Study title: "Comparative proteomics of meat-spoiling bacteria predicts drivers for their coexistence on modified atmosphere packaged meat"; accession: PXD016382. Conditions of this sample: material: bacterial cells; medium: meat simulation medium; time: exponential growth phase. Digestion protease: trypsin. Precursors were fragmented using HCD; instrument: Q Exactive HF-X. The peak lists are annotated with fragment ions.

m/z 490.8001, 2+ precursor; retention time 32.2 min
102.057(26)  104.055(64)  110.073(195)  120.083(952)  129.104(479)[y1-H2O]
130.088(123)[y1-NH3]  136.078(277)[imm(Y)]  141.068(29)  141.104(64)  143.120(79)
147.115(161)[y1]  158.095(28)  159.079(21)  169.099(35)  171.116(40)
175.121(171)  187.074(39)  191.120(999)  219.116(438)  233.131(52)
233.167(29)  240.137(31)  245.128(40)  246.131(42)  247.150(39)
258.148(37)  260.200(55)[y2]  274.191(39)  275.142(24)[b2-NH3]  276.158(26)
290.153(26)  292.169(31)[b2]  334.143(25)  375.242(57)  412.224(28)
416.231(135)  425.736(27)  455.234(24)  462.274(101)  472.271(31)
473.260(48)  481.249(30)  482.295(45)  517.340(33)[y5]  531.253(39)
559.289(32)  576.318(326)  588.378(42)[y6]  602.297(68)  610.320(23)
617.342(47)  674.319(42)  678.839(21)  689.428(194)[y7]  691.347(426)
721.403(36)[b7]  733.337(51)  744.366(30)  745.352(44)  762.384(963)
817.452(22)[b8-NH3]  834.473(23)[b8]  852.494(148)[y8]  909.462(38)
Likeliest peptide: KYTAGSILK (0.90)
Mass error: +15.7 ppm
Share of listed intensity explained: 21%
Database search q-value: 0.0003